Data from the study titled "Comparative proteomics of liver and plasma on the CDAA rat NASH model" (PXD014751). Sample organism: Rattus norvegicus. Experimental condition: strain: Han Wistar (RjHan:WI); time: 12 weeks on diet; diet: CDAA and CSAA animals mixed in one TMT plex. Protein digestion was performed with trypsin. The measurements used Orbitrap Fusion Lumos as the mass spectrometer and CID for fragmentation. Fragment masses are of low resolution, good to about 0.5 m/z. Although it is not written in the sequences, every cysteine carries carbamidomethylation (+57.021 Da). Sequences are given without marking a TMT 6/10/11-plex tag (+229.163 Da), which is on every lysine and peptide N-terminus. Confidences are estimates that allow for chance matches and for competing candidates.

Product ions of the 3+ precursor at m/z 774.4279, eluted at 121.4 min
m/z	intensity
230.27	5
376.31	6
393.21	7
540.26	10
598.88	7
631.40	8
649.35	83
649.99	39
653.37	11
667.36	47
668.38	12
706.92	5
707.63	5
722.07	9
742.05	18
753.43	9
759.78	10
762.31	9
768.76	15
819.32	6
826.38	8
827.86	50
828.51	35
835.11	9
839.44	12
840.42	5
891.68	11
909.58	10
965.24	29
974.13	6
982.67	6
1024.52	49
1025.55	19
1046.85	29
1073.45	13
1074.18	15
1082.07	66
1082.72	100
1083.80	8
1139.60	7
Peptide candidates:
- YFIQQDTKGDYQK, near certain
Modifications: only the fixed ones
Monoisotopic mass: 2320.2672 Da
Cleavages seen: 9 of 12
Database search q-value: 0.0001
Observed mass: 2320.262 Da
Termini: one end was not made by the enzyme
Peak annotations: 376.31 [y1] | 393.21 [b1] | 540.26 [b2] | 598.88 [y6^2] | 649.35 [y7^2 or y3-18] | 653.37 [b3] | 667.36 [y3] | 668.38 [y3+i] | 706.92 [y8^2] | 742.05 [b8^2] | 753.43 [a4] | 768.76 [precursor-18^3] | 827.86 [b10^2] | 835.11 [y10^2] | 839.44 [y5] | 840.42 [y5+i] | 891.68 [y11^2] | 909.58 [b5 or b11^2] | 965.24 [y12^2] | 1024.52 [b6] | 1025.55 [b6+i]